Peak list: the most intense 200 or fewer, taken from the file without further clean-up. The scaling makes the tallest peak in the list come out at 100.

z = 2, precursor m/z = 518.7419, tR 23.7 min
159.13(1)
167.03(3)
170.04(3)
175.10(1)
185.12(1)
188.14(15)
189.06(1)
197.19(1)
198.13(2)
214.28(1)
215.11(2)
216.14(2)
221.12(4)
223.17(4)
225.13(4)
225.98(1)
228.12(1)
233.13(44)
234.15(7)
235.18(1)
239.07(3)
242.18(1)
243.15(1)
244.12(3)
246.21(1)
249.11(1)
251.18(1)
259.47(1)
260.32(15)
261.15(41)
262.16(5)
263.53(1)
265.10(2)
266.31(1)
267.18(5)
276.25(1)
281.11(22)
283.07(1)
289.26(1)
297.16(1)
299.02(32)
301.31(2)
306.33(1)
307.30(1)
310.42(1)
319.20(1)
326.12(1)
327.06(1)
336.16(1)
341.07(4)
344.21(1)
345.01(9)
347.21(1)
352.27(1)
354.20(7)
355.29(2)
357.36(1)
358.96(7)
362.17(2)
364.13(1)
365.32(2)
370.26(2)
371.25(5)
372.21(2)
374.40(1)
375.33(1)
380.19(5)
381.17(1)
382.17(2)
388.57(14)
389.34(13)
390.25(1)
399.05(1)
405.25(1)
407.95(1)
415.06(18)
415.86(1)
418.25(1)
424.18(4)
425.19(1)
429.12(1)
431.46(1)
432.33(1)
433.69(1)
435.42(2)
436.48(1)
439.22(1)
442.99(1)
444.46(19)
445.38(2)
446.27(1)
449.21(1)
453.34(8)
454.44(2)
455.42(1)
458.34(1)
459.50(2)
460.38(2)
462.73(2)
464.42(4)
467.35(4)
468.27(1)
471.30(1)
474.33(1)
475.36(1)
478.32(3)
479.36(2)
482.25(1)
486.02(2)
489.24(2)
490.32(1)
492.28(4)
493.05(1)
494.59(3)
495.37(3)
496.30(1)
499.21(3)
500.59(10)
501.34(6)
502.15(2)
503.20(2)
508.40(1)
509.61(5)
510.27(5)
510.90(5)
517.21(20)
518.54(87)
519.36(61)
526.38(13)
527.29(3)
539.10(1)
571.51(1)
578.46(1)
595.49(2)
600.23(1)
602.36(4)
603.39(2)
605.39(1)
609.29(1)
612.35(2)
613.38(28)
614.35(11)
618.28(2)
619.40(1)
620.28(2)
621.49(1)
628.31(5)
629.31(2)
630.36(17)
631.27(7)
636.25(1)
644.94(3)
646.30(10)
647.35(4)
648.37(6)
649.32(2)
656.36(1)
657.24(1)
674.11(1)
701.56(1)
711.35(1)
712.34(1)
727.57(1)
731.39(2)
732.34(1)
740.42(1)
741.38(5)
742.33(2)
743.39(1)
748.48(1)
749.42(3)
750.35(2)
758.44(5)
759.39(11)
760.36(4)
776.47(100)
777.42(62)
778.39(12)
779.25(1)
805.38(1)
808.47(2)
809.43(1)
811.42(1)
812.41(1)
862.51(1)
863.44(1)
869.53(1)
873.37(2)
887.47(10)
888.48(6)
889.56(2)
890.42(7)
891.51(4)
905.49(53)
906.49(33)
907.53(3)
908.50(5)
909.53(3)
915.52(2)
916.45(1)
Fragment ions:
260.32	y2
389.34	y3
526.38	y4
613.38	y5
776.47	y6
905.49	y7
261.15	b2
424.18	b3
648.37	b5
890.42	b7
371.25	y3-18
595.49	y5-18
758.44	y6-18
887.47	y7-18
444.46	y7-18(2+)
630.36	b5-18
233.13	a2
759.39	b6-18 or y6-17
372.21	y3-18 M+1
390.25	y3 M+1
425.19	b3 M+1
527.29	y4 M+1
614.35	y5 M+1
631.27	b5-18 M+1
649.32	b5 M+1
891.51	b7 M+1
906.49	y7 M+1
Sequences that fit:
1) MEYSHEIK - 99%
Mods: none | Calculated mass: 1035.4695 Da | Precursor mass error: -0.3 ppm | Bonds covered: 7 of 7 | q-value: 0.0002 | Precursor neutral mass: 1035.469 Da

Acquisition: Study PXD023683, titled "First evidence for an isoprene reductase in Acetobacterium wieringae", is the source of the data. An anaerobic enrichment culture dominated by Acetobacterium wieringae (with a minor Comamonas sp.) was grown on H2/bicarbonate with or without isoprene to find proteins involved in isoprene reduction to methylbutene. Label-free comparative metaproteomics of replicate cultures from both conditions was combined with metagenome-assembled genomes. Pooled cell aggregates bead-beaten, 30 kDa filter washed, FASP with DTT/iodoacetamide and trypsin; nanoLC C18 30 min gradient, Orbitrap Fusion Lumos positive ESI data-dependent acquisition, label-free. Conditions of this sample: organism: enrichment culture (Acetobacterium wieringae and Comamonas sp.); material: cells; medium: H2/bicarbonate minimal medium; treatment: no isoprene; time: 10 days. The proteins underwent trypsin digestion. Instrument used: Orbitrap Fusion Lumos. Fragmentation used: HCD. Expect fragment mass errors of up to 0.5 m/z.